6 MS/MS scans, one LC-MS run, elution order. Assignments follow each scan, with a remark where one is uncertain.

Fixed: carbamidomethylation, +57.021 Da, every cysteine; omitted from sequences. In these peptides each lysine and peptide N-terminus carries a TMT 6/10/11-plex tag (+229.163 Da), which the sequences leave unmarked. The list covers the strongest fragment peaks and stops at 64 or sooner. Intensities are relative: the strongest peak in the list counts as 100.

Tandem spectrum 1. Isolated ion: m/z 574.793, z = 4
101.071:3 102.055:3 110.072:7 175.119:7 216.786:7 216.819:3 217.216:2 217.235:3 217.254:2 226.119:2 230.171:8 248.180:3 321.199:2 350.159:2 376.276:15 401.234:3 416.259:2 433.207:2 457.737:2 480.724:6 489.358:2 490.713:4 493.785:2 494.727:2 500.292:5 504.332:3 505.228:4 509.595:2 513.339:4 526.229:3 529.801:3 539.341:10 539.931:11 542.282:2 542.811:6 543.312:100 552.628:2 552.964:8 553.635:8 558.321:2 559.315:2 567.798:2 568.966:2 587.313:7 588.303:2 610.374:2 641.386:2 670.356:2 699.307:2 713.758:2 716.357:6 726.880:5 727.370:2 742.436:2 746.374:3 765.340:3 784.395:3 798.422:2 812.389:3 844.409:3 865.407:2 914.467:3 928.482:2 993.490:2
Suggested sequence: GNWEQPQN[Deamidated]QNQTQHK
Certainty: 35%
Competing matches: GNWEQPQNQN[Deamidated]QTQHK (confidence 35%); GNWEQPQNQ[Deamidated]NQTQHK (confidence 10%); GNWEQPQ[Deamidated]NQNQTQHK (confidence 10%)
These differ only in where the modification sits.
Observed mass: 2295.143 Da
Annotation for the first candidate:
| m/z | ion |
|---|---|
| 376.276 | y1 |
| 230.171 | intact tag |
| 110.072 | imm. H |
| 587.313 | b3 |
| 716.357 | b4 |
| 726.880 | y10++ |
| 513.339 | y2 |
| 101.071 | imm. Q |
| 844.409 | b5 |
| 102.055 | imm. E |
| 401.234 | b2 |
| 742.436 | y4 |
| 321.199 | y3++ |
| 559.315 | a3 |
| 641.386 | y3 |

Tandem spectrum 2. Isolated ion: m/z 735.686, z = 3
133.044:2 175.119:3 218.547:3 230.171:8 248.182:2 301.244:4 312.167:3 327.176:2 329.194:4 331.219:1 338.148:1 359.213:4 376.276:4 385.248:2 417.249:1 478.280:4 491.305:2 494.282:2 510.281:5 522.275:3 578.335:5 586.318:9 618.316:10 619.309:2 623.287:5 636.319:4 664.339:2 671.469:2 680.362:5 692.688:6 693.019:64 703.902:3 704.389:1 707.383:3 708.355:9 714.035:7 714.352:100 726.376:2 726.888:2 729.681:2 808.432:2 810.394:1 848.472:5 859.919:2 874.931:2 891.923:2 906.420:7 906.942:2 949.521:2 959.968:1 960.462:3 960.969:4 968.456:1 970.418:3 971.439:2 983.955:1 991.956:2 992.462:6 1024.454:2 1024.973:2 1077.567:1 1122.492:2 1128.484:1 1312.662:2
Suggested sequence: YNEVLTQCCTESDK
Certainty: 90%
Competing matches: none
PTMs: only the fixed ones; Backbone bonds with an ion: 10 of 13; Observed mass: 2204.036 Da; Residues the ladder does not order: Y1-E3, V4-L5
Annotation:
| m/z | ion |
|---|---|
| 618.316 | b3-H2O |
| 230.171 | intact tag |
| 578.335 | y3 |
| 848.472 | b5 |
| 376.276 | y1 |
| 636.319 | b3 |
| 707.383 | y4 |
| 729.681 | precursor-H2O+++ |
| 808.432 | y5 |
| 949.521 | b6 |
| 133.044 | imm. C(cam) |
| 491.305 | y2 |
| 1128.484 | y7 |
| 1077.567 | b7 |
| 968.456 | y6 |

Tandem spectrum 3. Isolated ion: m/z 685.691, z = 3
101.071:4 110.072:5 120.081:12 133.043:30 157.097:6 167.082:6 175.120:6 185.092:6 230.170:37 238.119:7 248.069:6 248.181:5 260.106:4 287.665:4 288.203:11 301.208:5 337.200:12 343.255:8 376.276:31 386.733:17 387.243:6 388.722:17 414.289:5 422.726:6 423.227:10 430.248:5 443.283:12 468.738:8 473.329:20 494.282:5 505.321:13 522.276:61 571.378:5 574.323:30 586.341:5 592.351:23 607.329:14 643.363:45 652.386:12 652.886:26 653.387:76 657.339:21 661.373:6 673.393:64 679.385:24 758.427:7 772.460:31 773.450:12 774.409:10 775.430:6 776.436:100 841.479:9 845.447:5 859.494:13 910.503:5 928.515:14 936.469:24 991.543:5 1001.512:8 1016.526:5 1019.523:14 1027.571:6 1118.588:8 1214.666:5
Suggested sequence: NVMVVSCVCPSSEK with an M+1 precursor
Certainty: 99%
Competing matches: none
PTMs: only the fixed ones; Backbone bonds with an ion: 12 of 13; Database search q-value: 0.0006; Observed mass: 2054.051 Da (M+1 peak); Residues the ladder does not order: N1-V2
Annotation:
| m/z | ion |
|---|---|
| 776.436 | y5 |
| 673.393 | b4 |
| 230.170 | intact tag |
| 376.276 | y1 |
| 772.460 | b5 |
| 133.043 | imm. C(cam) |
| 574.323 | b3 |
| 679.385 | y4 |
| 936.469 | y6 |
| 592.351 | y3 |
| 388.722 | y5++ |
| 1019.523 | b7 |
| 505.321 | y2 |
| 859.494 | b6 |
| 443.283 | b2 |
| 841.479 | b6-H2O |
| 1118.588 | b8 |
| 468.738 | y6++ |
| 1001.512 | b7-H2O |
| 758.427 | y5-H2O |
| 248.069 | int(SC) |
| 185.092 | int(PS) |
| 167.082 | int(PS-H2O) |
| 157.097 | int(PS-CO) |
| 661.373 | y4-H2O |
| 260.106 | int(CV) |

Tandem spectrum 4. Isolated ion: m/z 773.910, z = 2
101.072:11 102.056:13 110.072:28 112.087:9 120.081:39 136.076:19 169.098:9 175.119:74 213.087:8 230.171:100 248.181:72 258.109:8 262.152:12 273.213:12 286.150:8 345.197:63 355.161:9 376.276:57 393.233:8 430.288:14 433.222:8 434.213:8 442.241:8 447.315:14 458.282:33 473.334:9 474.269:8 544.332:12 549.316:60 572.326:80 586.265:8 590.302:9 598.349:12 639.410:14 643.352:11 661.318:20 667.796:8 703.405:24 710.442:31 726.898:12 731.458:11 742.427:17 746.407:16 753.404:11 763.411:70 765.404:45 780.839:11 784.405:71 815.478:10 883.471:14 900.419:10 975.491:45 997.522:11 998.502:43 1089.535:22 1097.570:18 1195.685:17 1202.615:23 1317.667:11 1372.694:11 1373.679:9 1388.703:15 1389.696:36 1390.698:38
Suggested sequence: DLNPDVN[Deamidated]VFQR
Certainty: 99%
Competing matches: none
PTMs: deamidation on N7; Backbone bonds with an ion: 8 of 10; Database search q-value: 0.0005; Observed mass: 1545.805 Da; Residues the ladder does not order: P4-D5, F9-Q10
Annotation:
| m/z | ion |
|---|---|
| 230.171 | intact tag |
| 572.326 | b3 |
| 175.119 | y1 |
| 784.405 | b5 |
| 763.411 | y6 |
| 345.197 | b1 |
| 549.316 | y4 |
| 975.491 | y8 |
| 998.502 | b7 |
| 120.081 | imm. F |
| 458.282 | b2 |
| 1202.615 | y10 |
| 1089.535 | y9 |
| 1097.570 | b8 |
| 430.288 | a2 |
| 883.471 | b6 |
| 544.332 | a3 |
| 1372.694 | b10 |
| 101.072 | imm. Q |
| 112.087 | imm. R-NH3 |
| 286.150 | y2-NH3 |
| 433.222 | y3-NH3 |
| 213.087 | int(PD) |

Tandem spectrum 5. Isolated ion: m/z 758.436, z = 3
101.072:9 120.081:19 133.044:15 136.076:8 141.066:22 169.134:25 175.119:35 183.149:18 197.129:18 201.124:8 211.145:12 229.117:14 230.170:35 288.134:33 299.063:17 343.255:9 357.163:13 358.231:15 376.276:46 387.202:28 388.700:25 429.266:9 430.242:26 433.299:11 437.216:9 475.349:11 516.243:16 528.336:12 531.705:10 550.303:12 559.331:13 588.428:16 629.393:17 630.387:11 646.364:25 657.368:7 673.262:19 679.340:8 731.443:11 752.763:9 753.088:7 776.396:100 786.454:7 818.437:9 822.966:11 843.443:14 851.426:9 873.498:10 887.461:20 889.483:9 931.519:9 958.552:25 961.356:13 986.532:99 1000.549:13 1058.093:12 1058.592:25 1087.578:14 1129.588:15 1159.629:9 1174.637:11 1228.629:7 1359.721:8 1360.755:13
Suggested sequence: QAVTPPGLQEAINDLVK + a sodium ion in place of a proton (+21.982 Da) (site open)
Certainty: 40%
Competing matches: none
Observed mass: 2272.286 Da
Annotation:
| m/z | ion |
|---|---|
| 376.276 | y1 |
| 230.170 | intact tag |
| 958.552 | y16++ |
| 629.393 | b4 |
| 588.428 | y3 |
| 358.231 | b1 |
| 528.336 | b3 |
| 822.966 | y13++ |
| 475.349 | y2 |
| 873.498 | y14++ |
| 752.763 | precursor-NH3+++ |
| 101.072 | imm. Q |
| 429.266 | b2 |

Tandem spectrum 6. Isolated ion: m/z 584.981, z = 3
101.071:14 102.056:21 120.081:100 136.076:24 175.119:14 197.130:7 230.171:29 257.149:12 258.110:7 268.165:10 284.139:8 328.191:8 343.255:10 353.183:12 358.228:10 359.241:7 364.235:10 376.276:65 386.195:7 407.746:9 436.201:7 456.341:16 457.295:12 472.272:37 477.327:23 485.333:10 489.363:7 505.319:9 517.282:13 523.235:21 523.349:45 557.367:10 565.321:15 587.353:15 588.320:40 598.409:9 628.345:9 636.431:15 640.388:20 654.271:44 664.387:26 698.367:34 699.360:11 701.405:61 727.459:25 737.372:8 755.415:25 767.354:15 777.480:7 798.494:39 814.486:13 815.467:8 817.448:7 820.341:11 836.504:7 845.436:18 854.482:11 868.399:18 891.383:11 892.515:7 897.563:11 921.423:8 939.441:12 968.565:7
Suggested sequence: ATDAILATLMSCTR
Certainty: 99%
Competing matches: none
PTMs: only the fixed ones; Backbone bonds with an ion: 10 of 13; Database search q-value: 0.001; Observed mass: 1751.921 Da; Residues the ladder does not order: A1-D3, C12-T13
Annotation:
| m/z | ion |
|---|---|
| 701.405 | b5 |
| 654.271 | y5 |
| 588.320 | b4 |
| 230.171 | intact tag |
| 523.235 | y4 |
| 868.399 | y7 |
| 767.354 | y6 |
| 175.119 | y1 |
| 517.282 | b3 |
| 814.486 | b6 |
| 939.441 | y8 |
| 921.423 | y8-H2O |
| 968.565 | b8-H2O |
| 436.201 | y3 |

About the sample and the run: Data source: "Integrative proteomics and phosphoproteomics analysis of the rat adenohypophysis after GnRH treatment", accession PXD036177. Source organism: Rattus norvegicus. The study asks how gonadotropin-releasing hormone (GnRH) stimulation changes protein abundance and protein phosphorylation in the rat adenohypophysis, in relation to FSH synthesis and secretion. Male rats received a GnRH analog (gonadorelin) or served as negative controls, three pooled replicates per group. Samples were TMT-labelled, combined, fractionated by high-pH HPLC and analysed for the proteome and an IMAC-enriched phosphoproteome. Sample conditions: material: adenohypophysis; multiplexed conditions: negative control and GnRH (gonadorelin) treated. Proteolysis: trypsin. Fragmentation: HCD; instrument: Q Exactive HF.